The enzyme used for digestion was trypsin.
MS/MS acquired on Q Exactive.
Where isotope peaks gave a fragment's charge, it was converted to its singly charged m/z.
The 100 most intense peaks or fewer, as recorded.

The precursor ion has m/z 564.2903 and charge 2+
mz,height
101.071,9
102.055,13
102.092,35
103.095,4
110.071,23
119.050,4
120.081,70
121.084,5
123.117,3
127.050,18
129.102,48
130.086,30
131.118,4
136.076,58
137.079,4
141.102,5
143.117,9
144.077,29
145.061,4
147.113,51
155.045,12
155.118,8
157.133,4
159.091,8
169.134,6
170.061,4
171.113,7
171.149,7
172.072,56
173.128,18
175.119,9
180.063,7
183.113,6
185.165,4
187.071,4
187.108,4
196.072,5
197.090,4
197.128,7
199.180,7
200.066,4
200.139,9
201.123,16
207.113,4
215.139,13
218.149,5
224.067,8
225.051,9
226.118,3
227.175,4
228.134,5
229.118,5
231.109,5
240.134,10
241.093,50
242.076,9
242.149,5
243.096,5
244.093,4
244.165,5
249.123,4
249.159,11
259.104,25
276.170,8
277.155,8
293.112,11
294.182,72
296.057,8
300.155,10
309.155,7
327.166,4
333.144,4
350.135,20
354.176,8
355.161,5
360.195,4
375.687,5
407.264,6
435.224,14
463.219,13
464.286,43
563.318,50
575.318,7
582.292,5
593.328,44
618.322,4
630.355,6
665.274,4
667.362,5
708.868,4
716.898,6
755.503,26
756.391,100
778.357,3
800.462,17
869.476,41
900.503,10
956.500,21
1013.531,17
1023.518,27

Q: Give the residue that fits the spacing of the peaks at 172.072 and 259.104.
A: Gap: 87.032 | Match: serine (S) | Residue mass: 87.032

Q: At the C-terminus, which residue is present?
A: Lysine, K.

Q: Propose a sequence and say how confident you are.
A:
1) NGSLYEGIFK [confident]

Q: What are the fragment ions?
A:
  756.391 y6
  294.182 y2
  120.081 F immonium
  136.076 Y immonium
  172.072 b2
  147.113 y1
  241.093 b3-H2O
  129.102 y1-H2O
  593.328 y5
  464.286 y4
  869.476 y7
  130.086 y1-NH3
  144.077 a2
  259.104 b3
  956.500 y8
  350.135 int. YEG
  127.050 int. GS-H2O
  173.128 int. SL-CO
  1013.531 y9
  201.123 int. SL
  102.055 E immonium
  463.219 int. LYEG
  155.045 b2-NH3
  293.112 int. YE
  300.155 int. EGI
  143.117 int. GI-CO
  242.076 b3-NH3
  354.176 b4-H2O
  276.170 y2-H2O
  277.155 y2-NH3
  575.318 y5-H2O
  171.113 int. GI
  407.264 y3
  183.113 int. SL-H2O
  121.084 F immonium isotope
  231.109 a3
  355.161 b4-NH3
  145.061 int. GS
  187.071 int. EG
  137.079 Y immonium isotope